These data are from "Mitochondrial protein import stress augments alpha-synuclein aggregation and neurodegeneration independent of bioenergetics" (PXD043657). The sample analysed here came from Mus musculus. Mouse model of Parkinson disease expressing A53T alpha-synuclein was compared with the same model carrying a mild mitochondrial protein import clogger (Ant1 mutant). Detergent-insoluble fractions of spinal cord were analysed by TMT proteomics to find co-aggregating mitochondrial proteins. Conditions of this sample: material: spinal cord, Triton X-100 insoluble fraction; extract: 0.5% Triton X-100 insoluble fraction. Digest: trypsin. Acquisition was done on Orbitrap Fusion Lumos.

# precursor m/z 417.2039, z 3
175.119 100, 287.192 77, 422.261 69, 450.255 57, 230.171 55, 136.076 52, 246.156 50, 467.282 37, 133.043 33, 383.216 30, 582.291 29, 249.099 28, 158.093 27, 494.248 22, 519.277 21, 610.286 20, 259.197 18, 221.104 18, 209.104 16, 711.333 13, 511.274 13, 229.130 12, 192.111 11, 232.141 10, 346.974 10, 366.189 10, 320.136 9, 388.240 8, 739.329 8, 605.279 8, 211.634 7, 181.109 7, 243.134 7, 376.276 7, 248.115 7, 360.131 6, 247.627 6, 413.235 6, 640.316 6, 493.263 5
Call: [TMT6plex]-GYC[Carbamidomethyl]EQHAR (confident)
Mods: a TMT 6/10/11-plex tag on the N-terminus and carbamidomethylation on C3; Formula: C49[13C]4H81N16[15N]O16S; Theoretical neutral mass: 1248.5872 Da; Intensity explained: 80%; Bond coverage: 7 of 7; Protein: Guanine nucleotide-binding protein G(I)/G(S)/G(O) subunit gamma-7 (Gng7, Q61016); Neutral mass: 1248.590 Da
What each peak is: 175.119 is y1 | 287.192 is b1 | 422.261 is a2 | 450.255 is b2 | 230.171 is whole tag | 136.076 is immonium Y | 246.156 is y2 | 133.043 is immonium C(cam) | 383.216 is y3 | 582.291 is a3 | 158.093 is y1-NH3 | 494.248 is y4-NH3 | 610.286 is b3 | 259.197 is a1 | 209.104 is internal HA | 711.333 is a4 | 511.274 is y4 | 229.130 is y2-NH3 | 192.111 is y3²⁺ | 366.189 is y3-NH3 | 739.329 is b4 | 181.109 is internal HA-CO | 247.627 is y4-NH3²⁺ | 640.316 is y5 | 493.263 is y4-H2O